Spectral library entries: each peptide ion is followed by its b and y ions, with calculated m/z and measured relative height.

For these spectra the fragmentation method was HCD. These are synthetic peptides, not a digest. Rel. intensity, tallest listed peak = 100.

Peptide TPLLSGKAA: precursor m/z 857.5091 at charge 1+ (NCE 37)
312.192 100 <b3>
199.108 41 <b2>
425.276 19 <b4>
289.187 17 <y3>
346.208 11 <y4>
697.424 10 <b7>
433.241 9 <y5>
512.308 5 <b5>

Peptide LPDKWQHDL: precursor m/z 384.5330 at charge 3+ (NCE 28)
519.754 100 <y8++>
384.188 34 <y3>
941.448 22 <y7>
698.326 20 <y5>
471.227 19 <y7++>
826.421 16 <y6>
132.102 12 <y1>
510.749 12 <b8++>
413.714 12 <y6++>
247.129 11 <y2>
512.246 8 <y4>
211.144 1 <b2>

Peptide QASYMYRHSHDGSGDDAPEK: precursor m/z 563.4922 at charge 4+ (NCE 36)
373.208 100 <y3>
444.245 37 <y4>
147.113 34 <y1>
731.321 16 <y7>
276.155 15 <y2>
875.374 15 <y9>
990.401 9 <y10>
818.353 8 <y8>
674.299 7 <y6>
187.108 7 <y3++>
564.234 6 <y11++>
684.622 6 <y18+++>
655.611 6 <y17+++>
601.257 6 <y16+++>
835.861 5 <y15++>
901.382 5 <y16++>
200.103 3 <b2>
676.279 3 <y13++>
708.301 3 <y19+++>
744.302 3 <b6>
754.330 3 <y14++>
631.280 2 <b10++>
1037.462 2 <b8>
519.235 2 <b8++>
789.331 2 <b14++>
846.845 2 <b15++>
717.304 2 <b12++>

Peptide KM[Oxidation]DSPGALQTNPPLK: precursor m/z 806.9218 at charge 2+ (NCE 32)
454.302 100 <y4>
1135.647 55 <y11>
1159.541 21 <b11>
357.250 17 <y3>
1222.679 17 <y12>
1337.706 16 <y13>
568.327 16 <y11++>
568.345 16 <y5>
478.197 12 <b4>
910.536 11 <y8>
391.165 11 <b3>
669.393 10 <y6>
276.138 9 <b2>
1038.594 8 <y10>
797.452 8 <y7>
816.392 8 <b8>
703.308 7 <b7>
147.113 7 <y1>
1484.741 5 <y14>
944.451 4 <b9>
677.327 3 <b13++>
628.801 3 <b12++>
611.843 3 <y12++>
1045.498 3 <b10>
523.253 3 <b10++>
260.197 2 <y2>
742.874 2 <y14++>
1256.594 2 <b12>
580.274 2 <b11++>
408.700 2 <b8++>

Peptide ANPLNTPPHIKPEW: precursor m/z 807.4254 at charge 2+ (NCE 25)
714.885 100 <y12++>
1003.536 40 <y8>
431.193 35 <y3>
559.287 15 <y4>
611.315 14 <b6>
186.087 14 <b2>
283.140 14 <b3>
1218.627 14 <y10>
1104.584 11 <y9>
1183.658 10 <b11>
396.224 10 <b4>
510.267 5 <b5>
1055.563 5 <b10>
906.483 5 <y7>
1428.763 5 <y12>
705.380 4 <b13++>
672.372 3 <y5>
502.272 3 <y8++>
771.907 3 <y13++>
809.430 3 <y6>
609.817 3 <y10++>
1331.711 3 <y11>
942.479 2 <b9>
666.359 2 <y11++>
205.097 2 <y1>
334.140 1 <y2>
552.795 1 <y9++>
640.859 1 <b12++>
708.367 1 <b7>
1409.754 1 <b13>
592.333 1 <b11++>

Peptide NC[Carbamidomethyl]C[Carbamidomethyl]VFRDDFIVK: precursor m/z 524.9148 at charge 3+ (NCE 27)
649.832 100 <y10++>
569.816 85 <y9++>
520.282 61 <y8++>
729.847 47 <y11++>
275.081 19 <b2>
446.748 19 <y7++>
147.113 17 <y1>
246.181 14 <y2>
506.334 9 <y4>
534.205 5 <b8++>
736.388 4 <y6>
607.740 4 <b9++>
1214.472 4 <b9>
359.265 4 <y3>
435.112 3 <b3>
621.361 3 <y5>
1327.556 1 <b10>
1067.403 1 <b8>
664.282 1 <b10++>
253.670 1 <y4++>
1039.557 1 <y8>
419.178 1 <b6++>